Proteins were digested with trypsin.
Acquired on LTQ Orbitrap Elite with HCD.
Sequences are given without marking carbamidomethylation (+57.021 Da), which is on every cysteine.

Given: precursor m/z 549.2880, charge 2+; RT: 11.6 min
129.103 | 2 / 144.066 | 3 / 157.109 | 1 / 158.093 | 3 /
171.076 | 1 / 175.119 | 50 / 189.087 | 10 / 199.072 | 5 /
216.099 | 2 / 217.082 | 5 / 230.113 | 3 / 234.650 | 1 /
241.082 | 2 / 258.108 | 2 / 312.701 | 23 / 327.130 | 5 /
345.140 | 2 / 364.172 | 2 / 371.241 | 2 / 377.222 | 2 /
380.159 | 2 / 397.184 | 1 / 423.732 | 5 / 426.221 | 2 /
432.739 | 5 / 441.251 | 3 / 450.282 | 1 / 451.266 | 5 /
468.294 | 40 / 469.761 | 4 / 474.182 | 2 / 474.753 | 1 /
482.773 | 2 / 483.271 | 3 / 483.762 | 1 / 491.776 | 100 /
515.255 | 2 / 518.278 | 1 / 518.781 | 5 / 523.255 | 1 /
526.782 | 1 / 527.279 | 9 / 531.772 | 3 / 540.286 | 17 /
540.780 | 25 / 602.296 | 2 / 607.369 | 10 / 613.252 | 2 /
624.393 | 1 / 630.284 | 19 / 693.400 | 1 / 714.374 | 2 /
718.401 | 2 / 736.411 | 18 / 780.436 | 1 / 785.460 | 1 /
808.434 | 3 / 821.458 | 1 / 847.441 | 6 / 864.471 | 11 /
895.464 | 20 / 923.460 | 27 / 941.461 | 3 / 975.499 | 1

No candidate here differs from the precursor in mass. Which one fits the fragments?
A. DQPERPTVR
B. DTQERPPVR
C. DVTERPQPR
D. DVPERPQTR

DTQERPPVR, candidate B.

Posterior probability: 99%
Assignments: 157.109 [y1-H2O], 158.093 [y1-NH3], 175.119 [y1], 189.087 [a2], 199.072 [b2-H2O], 217.082 [b2], 230.113 [internal-TQ], 234.650 [y4++], 258.108 [internal-QE], 312.701 [y5++], 327.130 [b3-H2O], 345.140 [b3], 364.172 [b6++], 371.241 [y3], 377.222 [y6++], 432.739 [y7-NH3++], 441.251 [y7++], 450.282 [y4-H2O], 451.266 [y4-NH3], 468.294 [y4], 474.182 [b4], 482.773 [y8-H2O++], 483.271 [y8-H2O++ isotope], 491.776 [y8++], 515.255 [internal-TQER], 540.286 [precursor-H2O++], 540.780 [precursor-NH3++], 607.369 [y5-NH3], 613.252 [b5-NH3], 624.393 [y5], 630.284 [b5], 736.411 [y6-NH3], 864.471 [y7-NH3], 895.464 [a8], 923.460 [b8]